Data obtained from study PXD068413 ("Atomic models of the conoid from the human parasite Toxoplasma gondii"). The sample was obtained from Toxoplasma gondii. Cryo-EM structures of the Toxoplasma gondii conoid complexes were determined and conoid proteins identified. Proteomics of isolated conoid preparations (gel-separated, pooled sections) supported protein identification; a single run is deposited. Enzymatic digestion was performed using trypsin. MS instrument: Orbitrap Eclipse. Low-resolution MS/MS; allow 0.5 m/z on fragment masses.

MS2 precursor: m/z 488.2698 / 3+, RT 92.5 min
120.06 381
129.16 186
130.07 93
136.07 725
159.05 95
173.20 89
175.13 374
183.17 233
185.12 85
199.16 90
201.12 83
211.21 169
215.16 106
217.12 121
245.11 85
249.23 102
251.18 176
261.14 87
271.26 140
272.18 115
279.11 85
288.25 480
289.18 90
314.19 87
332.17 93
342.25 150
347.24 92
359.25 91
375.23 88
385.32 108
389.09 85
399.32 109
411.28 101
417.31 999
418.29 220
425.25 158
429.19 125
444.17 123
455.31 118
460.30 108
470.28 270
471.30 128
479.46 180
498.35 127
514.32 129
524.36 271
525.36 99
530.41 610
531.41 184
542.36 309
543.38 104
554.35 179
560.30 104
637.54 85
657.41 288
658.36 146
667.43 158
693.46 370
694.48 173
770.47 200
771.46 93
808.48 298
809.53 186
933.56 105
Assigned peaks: 120.06 immonium F | 136.07 immonium Y | 175.13 y1 | 183.17 a2 | 211.21 b2 | 271.26 y2-17 | 288.25 y2 | 347.24 y5^2 | 399.32 y3-18 | 417.31 y3 | 418.29 y3 isotope | 455.31 b4 | 514.32 a5 | 530.41 y4 | 531.41 y4 isotope | 542.36 b5 | 543.38 b5 isotope | 693.46 y5 | 694.48 y5 isotope | 770.47 b7 | 771.46 b7 isotope | 808.48 y6 | 809.53 y6 isotope | 933.56 b8
Peptide call: LPPFSIDYIELR, near certain, 99%
PTMs: none; Chemical formula: C70H107N15O19; Precursor error: +0.5 ppm; Intensity explained: 57%; Bonds covered: 9 of 11; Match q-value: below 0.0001; Species: Toxoplasma gondii; Measured neutral mass: 1461.788 Da; Order not fixed by the main ion series: L1-P2, P3-F4